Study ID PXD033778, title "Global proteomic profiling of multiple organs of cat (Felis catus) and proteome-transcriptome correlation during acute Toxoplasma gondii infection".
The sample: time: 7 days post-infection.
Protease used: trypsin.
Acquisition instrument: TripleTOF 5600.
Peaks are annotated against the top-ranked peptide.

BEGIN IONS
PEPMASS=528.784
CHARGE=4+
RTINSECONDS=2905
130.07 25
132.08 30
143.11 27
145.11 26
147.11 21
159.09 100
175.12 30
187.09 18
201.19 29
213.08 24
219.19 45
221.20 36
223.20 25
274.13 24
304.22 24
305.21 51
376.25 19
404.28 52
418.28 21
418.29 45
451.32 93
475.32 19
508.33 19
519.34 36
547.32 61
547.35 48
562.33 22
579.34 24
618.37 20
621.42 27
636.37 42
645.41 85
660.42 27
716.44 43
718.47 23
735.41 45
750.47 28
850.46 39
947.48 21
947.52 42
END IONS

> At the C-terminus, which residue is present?
Arginine (R).

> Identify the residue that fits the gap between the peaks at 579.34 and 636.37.
Observed 57.03, residue mass 57.02, matched to glycine (G).

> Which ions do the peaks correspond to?
159.09 = immonium W; 175.12 = y(1); 418.29 = b(1); 519.34 = a(2); 547.35 = b(2); 579.34 = y(5); 636.37 = y(6); 660.42 = b(3); 735.41 = y(7); 850.46 = y(8); 947.52 = y(9)

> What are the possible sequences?
[iTRAQ8plex]-LEIWDGFPDVGPHIGR
Assignment confidence: 0.99

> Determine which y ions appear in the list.
y1, y5, y6, y7, y8 and y9.